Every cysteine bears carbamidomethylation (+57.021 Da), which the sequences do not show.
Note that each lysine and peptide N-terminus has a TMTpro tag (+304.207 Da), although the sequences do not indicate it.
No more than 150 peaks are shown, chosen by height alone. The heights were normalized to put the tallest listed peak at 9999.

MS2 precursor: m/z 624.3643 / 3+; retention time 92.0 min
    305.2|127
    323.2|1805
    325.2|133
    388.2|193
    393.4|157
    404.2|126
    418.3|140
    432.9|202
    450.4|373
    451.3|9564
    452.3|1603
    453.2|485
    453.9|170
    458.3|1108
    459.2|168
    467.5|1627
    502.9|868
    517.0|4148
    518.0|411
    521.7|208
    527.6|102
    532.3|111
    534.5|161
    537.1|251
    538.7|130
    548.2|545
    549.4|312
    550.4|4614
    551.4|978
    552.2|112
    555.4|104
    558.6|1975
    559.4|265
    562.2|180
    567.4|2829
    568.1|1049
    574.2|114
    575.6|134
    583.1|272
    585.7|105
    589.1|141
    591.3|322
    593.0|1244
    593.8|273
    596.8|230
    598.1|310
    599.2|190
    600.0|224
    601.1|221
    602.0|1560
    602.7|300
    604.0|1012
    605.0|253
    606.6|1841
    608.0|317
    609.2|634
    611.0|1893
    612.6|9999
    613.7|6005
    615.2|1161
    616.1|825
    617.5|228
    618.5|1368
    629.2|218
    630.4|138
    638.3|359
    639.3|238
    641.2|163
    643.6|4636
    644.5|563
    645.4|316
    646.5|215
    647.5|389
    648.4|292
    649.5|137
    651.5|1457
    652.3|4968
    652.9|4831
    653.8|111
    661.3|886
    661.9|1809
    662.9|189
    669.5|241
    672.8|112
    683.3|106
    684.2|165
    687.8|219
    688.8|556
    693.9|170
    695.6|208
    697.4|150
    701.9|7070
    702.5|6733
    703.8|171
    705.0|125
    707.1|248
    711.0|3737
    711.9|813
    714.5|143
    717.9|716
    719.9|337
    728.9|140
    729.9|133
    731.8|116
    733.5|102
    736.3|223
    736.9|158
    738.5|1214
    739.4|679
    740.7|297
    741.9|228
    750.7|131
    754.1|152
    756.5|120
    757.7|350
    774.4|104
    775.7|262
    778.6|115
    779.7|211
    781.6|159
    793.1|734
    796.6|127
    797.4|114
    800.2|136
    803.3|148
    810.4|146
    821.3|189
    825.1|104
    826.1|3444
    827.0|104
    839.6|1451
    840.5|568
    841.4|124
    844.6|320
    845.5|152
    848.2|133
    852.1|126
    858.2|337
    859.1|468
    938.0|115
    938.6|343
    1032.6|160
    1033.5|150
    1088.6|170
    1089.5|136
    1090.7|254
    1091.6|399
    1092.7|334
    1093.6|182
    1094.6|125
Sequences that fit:
- IHGSSFVTSTVK (high, 99%)
Elemental formula: C72[13C]14H141N17[15N]4O24; Theoretical neutral mass: 1870.0809 Da; Mass error: -5.3 ppm; Matched intensity: 39%; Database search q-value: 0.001; Precursor neutral mass: 1870.071 Da; Residues the ladder does not order: I1-F6
Interpreted peaks: 451.3 y1, 701.9 b11-H2O^2+, 550.4 y2, 517.0 b7^2+, 711.0 b11^2+, 567.4 b8^2+, 558.6 b8-H2O^2+, 611.0 b9^2+, 467.5 b6^2+, 452.3 y1 isotope, 602.0 b9-H2O^2+, 651.5 y3, 839.6 y5, 618.5 prec-H2O^3+, 738.5 y4, 458.3 b6-H2O^2+, 551.4 y2 isotope, 661.3 b10^2+, 739.4 y4 isotope, 840.5 y5 isotope, 938.6 y6

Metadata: Organism of origin: Homo sapiens. Experimental condition: strain: HEK293A; material: cells; extract: streptavidin pulldown of biotinylated proteins; multiplexed conditions: Galphaq(Q209L)-TurboID, Galphaq(wild type)-TurboID, TurboID-CaaX control. Proteins were cut into peptides with trypsin. Instrument used: Orbitrap Fusion. Fragmentation used: CID. Expect fragment mass errors of up to 0.5 m/z.